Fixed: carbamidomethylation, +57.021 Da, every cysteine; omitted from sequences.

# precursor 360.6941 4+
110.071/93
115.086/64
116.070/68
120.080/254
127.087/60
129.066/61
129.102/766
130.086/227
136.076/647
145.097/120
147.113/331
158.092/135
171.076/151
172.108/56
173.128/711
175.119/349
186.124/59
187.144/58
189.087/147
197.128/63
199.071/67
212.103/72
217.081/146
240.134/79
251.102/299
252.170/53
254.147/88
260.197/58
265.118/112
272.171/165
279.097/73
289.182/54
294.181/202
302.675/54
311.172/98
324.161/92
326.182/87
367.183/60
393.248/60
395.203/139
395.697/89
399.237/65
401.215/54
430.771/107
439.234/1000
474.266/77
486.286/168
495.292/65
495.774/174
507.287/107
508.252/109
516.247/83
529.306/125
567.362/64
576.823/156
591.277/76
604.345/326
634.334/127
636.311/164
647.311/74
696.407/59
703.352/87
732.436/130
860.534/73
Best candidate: ATDYEKKPNVFK - very strong
Mass error: +1.2 ppm; Cleavages seen: 10 of 11; Taxon: Homo sapiens; Neutral mass: 1438.747 Da
Fragment ions:
- y1-18, 129.102
- imm. Y, 136.076
- y1, 147.113
- y5, 604.345
- imm. F, 120.080
- y1-17, 130.086
- y2, 294.181
- y8-18^2+, 486.286
- y9^2+, 576.823
- y6, 732.436
- y10^2+, 634.334
- a2, 145.097
- y7^2+, 430.771
- y4, 507.287
- int PNV, 311.172
- y4^2+, 254.147
- y7, 860.534
- y8^2+, 495.292
- y3^2+, 197.128
- y3, 393.248
- y5^2+, 302.675

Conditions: Species of origin: Homo sapiens. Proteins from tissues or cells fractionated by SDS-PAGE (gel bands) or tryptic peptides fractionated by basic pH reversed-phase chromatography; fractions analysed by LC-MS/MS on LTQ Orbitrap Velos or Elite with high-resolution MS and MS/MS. Recorded for this sample: clinical group: histologically normal; time: adult; material: frontal cortex; extract: basic reversed-phase peptide fractionation; method: basic reversed-phase fractionation, LTQ Orbitrap Elite; fraction: 12. Cleavage enzyme: trypsin. Fragmentation = HCD.